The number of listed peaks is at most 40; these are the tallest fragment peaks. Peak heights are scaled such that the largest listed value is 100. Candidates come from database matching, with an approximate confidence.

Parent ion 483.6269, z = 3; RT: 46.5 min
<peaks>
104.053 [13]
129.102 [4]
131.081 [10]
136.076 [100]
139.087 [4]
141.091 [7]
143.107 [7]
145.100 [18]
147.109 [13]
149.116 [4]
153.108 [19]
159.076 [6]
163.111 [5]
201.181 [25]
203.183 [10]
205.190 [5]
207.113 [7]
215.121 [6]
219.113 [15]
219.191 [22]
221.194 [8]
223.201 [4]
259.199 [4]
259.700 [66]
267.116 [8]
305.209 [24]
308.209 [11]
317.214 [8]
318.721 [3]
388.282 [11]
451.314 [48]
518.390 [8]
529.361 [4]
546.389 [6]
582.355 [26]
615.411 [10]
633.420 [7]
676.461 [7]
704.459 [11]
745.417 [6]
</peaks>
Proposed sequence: K[+304.2054]ISAYMK[+304.2054]
Match confidence: uncertain, 55%
Next best: [+304.2054]-KISAYMK[+304.2054], outside chance, 20%; none of these, outside chance, 25%
The fragments leave the site open.
Precursor neutral mass: 1447.859 Da
Fragment matches (best match):
mz,ion
104.053,immonium M
131.081,int. SA-28
136.076,immonium Y
159.076,int. SA
305.209,cleaved tag
308.209,b3-18^2
317.214,b3^2
451.314,y1
518.390,a2
529.361,b2-17
546.389,b2
582.355,y2
615.411,b3-18
633.420,b3
676.461,a4
704.459,b4
745.417,y3

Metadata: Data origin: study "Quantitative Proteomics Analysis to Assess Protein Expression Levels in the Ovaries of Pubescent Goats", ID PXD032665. The sample material stems from Capra hircus. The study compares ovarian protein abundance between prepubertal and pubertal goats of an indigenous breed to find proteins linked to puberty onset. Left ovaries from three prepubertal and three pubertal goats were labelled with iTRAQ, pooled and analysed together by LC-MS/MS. Conditions of this sample: strain: Anhui white goat; material: ovary; itraq mix: prepubertal and pubertal ovaries. The digesting enzyme was trypsin. The mass spectrometer used for acquisition was Q Exactive HF.